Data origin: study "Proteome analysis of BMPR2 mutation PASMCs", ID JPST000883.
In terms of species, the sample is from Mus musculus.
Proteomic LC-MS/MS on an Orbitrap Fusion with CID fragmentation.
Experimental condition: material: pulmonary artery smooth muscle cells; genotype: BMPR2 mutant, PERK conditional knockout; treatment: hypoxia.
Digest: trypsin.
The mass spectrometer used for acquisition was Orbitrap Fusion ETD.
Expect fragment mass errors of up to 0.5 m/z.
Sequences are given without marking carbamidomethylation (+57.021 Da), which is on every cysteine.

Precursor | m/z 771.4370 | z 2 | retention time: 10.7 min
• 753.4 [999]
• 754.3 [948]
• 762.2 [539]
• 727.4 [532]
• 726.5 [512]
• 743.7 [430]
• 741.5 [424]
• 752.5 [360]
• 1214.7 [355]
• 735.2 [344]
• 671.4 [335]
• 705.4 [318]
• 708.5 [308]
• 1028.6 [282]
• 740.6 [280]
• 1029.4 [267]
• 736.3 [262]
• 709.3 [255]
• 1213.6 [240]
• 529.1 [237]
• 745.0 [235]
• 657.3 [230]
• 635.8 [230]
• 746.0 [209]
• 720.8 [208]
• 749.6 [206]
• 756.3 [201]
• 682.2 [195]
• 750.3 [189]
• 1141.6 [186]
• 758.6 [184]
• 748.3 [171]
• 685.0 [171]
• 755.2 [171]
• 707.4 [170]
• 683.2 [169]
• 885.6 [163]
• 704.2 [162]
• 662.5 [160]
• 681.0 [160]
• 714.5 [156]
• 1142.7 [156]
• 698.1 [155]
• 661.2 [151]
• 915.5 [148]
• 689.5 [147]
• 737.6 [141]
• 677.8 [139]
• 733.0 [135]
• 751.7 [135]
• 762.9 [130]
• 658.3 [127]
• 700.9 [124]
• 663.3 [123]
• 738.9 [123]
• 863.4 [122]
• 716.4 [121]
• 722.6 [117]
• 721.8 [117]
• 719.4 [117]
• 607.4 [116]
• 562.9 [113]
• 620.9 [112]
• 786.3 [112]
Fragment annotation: 529.1 -> y4 | 657.3 -> y5 +Q | 786.3 -> y6 +E | 915.5 -> y7 +E | 1028.6 -> y8 +L | 1213.6 -> y10 +GK | 607.4 -> y10^2+ | 671.4 -> y11^2+ +K | 756.3 -> b7 | 885.6 -> b8 +E | 1141.6 -> b10 +QK | 762.2 -> precursor-H2O^2+ | 658.3 -> y5 isotope | 1142.7 -> b10 isotope
Candidate: SLKGKLEEQKPER (prob. 0.99)
Modified residues: none
Chemical formula: C66H116N20O22
Monoisotopic mass: 1540.8573 Da
Precursor mass error: +1.4 ppm
Backbone bonds with an ion: 8 of 12
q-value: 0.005
From protein: Translationally-controlled tumor protein (Tpt1, P63028)
Location: 98-110
Neutral mass: 1540.859 Da